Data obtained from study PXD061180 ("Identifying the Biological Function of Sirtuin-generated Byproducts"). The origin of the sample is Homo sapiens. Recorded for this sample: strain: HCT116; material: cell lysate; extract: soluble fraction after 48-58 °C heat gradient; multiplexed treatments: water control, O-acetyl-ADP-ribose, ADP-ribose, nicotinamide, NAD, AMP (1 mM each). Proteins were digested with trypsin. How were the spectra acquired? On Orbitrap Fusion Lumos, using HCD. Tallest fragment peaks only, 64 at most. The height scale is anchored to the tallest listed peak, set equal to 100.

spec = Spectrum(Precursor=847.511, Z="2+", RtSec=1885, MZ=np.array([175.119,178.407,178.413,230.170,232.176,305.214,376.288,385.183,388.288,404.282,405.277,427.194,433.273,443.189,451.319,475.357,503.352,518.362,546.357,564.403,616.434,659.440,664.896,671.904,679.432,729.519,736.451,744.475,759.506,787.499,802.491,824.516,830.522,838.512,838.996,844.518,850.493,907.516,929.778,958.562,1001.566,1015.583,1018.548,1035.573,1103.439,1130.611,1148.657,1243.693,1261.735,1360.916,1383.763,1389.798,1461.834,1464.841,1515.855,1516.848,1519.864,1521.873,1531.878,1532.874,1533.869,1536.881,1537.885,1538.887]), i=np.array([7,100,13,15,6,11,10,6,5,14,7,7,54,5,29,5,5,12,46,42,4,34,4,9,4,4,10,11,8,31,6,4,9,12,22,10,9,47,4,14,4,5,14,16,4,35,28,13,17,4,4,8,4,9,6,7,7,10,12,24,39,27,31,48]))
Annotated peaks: 451.319 (y1); 564.403 (y2); 679.432 (y3); 736.451 (y4); 850.493 (y5); 907.516 (y6); 1035.573 (y7); 1148.657 (y8); 1261.735 (y9); 433.273 (b1); 546.357 (b2); 659.440 (b3); 787.499 (b4); 844.518 (b5); 958.562 (b6); 1015.583 (b7); 1130.611 (b8); 1243.693 (b9); 1018.548 (y7-NH3); 405.277 (a1); 518.362 (a2); 759.506 (a4); 838.996 (prec-NH3 2+); 305.214 (tag ion)
Top hit: (+304.21)-QILQGNGDLK(+304.21)
Match confidence: 0.99
Chemical formula: C62[13C]14H130N16[15N]4O22
Calculated mass: 1693.0020 Da
Cleavages seen: 9 of 9
Peptide ends: one end was not made by the enzyme